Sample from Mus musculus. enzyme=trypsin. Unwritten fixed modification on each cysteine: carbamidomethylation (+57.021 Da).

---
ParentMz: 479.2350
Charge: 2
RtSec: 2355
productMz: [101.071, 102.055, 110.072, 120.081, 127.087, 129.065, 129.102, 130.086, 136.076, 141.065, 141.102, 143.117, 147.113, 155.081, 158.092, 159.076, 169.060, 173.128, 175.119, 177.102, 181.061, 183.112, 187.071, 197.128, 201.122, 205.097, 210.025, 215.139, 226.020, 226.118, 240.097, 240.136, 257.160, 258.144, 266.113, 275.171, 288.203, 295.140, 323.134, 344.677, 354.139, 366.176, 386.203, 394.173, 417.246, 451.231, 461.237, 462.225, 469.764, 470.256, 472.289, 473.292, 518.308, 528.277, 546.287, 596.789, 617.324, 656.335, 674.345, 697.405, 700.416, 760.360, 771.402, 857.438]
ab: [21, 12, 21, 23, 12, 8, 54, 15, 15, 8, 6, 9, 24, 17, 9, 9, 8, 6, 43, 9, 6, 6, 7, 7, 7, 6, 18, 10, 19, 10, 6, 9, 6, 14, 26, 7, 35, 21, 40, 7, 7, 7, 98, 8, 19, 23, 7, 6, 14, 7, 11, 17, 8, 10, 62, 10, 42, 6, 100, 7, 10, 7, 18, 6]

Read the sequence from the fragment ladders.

Precursor m/z 479.2350 at 2+ works out to 956.455 Da neutral mass.

Take water plus a proton (19.018) as the start and read the y series from the C-terminus:
y1 175.119: +156.101 = R
y2 288.203: +113.084 = L/I
y3 417.246: +129.043 = E
y4 546.287: +129.041 = E
y5 617.324: +71.037 = A
y6 674.345: +57.021 = G
y7 771.402: +97.057 = P
What remains between the final y ion and the whole peptide (MH+)? 186.06 = a gap that may be W, or A + D, or E + G (this step gives no order)

Sequence with mass gaps: [186.06 Da]PGAEELR. I and L are not distinguished.

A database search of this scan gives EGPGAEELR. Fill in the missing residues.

186.06: EG, 186.064 by calculation
The peptide's calculated mass is 956.456 Da.

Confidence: high
Ion assignments: 674.345 [y6], 386.203 [y7^2+], 546.287 [y4], 175.119 [y1], 617.324 [y5], 323.134 [b4-H2O], 288.203 [y2], 266.113 [b3-H2O], 101.071 [int GA-CO], 417.246 [y3], 771.402 [y7], 155.081 [int GP], 102.055 [a1], 127.087 [int GP-CO], 226.118 [int PGA], 528.277 [y4-H2O], 158.092 [y1-NH3], 159.076 [a2], 169.060 [b2-H2O], 129.065 [int GA], 394.173 [b5-H2O], 187.071 [b2], 656.335 [y6-H2O]